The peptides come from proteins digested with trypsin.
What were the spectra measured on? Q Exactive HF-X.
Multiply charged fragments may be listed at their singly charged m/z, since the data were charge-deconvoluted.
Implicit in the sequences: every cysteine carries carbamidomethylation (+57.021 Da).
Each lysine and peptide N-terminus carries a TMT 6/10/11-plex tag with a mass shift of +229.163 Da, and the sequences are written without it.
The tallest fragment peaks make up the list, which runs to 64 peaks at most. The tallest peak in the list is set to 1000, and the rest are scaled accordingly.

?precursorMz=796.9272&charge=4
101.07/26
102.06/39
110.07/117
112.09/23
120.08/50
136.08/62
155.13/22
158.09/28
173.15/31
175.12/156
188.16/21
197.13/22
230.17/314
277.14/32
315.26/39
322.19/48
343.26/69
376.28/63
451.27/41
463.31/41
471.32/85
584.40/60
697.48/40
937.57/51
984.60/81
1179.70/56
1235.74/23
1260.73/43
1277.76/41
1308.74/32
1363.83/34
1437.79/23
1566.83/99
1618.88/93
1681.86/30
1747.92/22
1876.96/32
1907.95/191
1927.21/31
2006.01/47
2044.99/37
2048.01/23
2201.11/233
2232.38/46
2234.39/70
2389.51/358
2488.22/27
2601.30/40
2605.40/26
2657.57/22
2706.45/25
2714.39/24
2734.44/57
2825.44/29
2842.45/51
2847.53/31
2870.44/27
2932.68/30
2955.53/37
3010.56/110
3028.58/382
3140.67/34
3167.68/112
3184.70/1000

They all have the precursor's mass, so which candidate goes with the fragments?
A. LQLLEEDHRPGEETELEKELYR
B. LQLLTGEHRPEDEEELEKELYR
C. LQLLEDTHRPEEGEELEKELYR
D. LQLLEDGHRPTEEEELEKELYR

Answer: B
The b and y ion matches total 19 for A, 27 for B, 21 for C and 23 for D.

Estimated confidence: firm, 99%
Assignments: 101.07 = immonium Q, 102.06 = immonium E, 110.07 = immonium H, 112.09 = immonium R-NH3, 136.08 = immonium Y, 158.09 = y1-NH3, 175.12 = y1, 230.17 = intact tag, 315.26 = a1, 343.26 = b1, 451.27 = y3, 471.32 = b2, 584.40 = b3, 697.48 = b4, 937.57 = y5, 984.60 = b7, 1179.70 = y7, 1260.73 = b9-NH3, 1277.76 = b9, 1308.74 = y8, 1437.79 = y9, 1566.83 = y10, 1618.88 = b12, 1681.86 = y11, 1747.92 = b13, 1876.96 = b14, 1907.95 = y13, 2006.01 = b15, 2201.11 = y15, 2488.22 = y18, 2601.30 = y19, 2605.40 = b18, 2706.45 = a19, 2714.39 = y20, 2734.44 = b19, 2825.44 = y21-NH3, 2842.45 = y21, 2847.53 = b20, 3184.70 = prec